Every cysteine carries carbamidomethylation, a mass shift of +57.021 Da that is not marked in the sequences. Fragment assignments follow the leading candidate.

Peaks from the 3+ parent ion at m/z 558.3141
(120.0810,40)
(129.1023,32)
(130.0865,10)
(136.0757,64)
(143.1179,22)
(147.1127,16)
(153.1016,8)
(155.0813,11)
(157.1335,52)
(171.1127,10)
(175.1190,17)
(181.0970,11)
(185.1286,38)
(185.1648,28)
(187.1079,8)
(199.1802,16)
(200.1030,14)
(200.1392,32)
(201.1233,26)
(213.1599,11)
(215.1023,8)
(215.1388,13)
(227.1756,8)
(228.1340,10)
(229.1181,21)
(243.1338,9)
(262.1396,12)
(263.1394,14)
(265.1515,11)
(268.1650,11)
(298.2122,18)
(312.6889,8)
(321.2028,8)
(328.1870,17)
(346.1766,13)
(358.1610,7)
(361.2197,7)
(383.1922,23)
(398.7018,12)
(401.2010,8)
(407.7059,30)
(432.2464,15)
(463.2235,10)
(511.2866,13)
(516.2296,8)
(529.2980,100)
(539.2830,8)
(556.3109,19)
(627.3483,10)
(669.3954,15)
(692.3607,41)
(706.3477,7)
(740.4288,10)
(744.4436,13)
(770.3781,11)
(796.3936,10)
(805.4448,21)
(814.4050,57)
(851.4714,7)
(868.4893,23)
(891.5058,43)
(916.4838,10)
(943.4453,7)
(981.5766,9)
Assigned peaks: 529.2980 y5+, 136.0757 imm(Y), 692.3607 y6+, 129.1023 y1-H2O+, 868.4893 b8+, 383.1922 PGLD internal, 805.4448 y7+, 556.3109 b5+, 147.1127 y1+, 669.3954 b6+, 432.2464 y4+, 511.2866 y5-H2O+, 262.1396 y2+, 265.1515 y5++, 268.1650 PGL internal, 916.4838 y8-NH3+, 130.0865 y1-NH3+, 740.4288 b7+, 981.5766 b9+, 539.2830 b5-NH3+
Proposed sequence: IKENALAQLYPGLDK, near certain
Modifications: none | Intensity explained: 39% | Protein match: Ribosomal protein L5 (GL50803_0017395, E2RU47) | Protein positions: 117-131 | Precursor neutral mass: 1671.920 Da | Cleavage: one end was not made by the enzyme

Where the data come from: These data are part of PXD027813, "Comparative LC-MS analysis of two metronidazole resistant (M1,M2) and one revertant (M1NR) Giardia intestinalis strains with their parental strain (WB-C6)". The sample derives from Giardia lamblia ATCC 50803. Peptides were produced with trypsin as the protease. Which instrument and fragmentation? Q Exactive Plus and HCD.